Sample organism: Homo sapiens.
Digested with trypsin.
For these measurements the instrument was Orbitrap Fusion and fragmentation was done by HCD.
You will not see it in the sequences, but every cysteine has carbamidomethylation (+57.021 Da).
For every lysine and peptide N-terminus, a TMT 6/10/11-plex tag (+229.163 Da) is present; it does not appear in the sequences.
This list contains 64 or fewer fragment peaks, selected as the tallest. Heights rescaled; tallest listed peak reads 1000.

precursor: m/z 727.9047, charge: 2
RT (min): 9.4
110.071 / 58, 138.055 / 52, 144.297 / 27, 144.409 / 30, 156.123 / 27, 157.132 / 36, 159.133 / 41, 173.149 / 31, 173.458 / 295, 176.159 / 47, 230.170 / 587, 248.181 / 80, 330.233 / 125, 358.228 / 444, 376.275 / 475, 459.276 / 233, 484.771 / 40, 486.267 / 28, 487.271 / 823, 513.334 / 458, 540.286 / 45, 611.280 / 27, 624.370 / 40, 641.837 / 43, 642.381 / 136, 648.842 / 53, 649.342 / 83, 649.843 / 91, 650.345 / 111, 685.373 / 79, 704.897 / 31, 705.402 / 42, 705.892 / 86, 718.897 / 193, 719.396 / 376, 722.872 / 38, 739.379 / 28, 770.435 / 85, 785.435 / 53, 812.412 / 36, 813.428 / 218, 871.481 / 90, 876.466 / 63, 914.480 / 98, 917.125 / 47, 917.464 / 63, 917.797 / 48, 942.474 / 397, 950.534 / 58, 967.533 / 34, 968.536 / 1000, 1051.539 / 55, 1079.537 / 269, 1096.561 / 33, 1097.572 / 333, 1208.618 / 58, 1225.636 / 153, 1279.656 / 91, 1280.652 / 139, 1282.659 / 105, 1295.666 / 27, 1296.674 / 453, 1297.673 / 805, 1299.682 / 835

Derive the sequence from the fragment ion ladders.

The precursor has m/z 727.9047 and charge 2+, which gives a neutral mass of 1453.795 Da.

y series | from C-terminus | start H2O + H+ (19.018):
y1 376.275: +357.257 = K(+229.16)
y2 513.334: +137.059 = H
y3 642.381: +129.047 = E
y4 770.435: +128.054 = Q
y5 871.481: +101.046 = T
y6 968.536: +97.055 = P
y7 1097.572: +129.036 = E
From the final y ion to the whole peptide (MH+): 357.23 = Q with the terminal +229.16

With a proton (1.007) as the starting point, the b ladder from the N-terminus reads:
b1 358.228: +357.221 = Q with the terminal +229.16
b2 487.271: +129.043 = E
b4 685.373: +198.102 = possibly P + T
b5 813.428: +128.055 = Q
b6 942.474: +129.046 = E
b7 1079.537: +137.063 = H
What remains between the final b ion and the whole peptide (MH+, less water)? 357.25 = K(+229.16)

Match: QEPTQEHK, calculated mass 1453.793 Da.

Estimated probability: 99%
Assignments:
376.275,y1
513.334,y2
642.381,y3
770.435,y4
871.481,y5
968.536,y6
484.771,y6^2+
1097.572,y7
358.228,b1
487.271,b2
685.373,b4
813.428,b5
942.474,b6
1079.537,b7
624.370,y3-18
950.534,y6-18
540.286,y7-18^2+
330.233,a1
459.276,a2
785.435,a5
914.480,a6
1051.539,a7
718.897,parent-18^2+
719.396,parent-17^2+
110.071,Imm-H
230.170,whole tag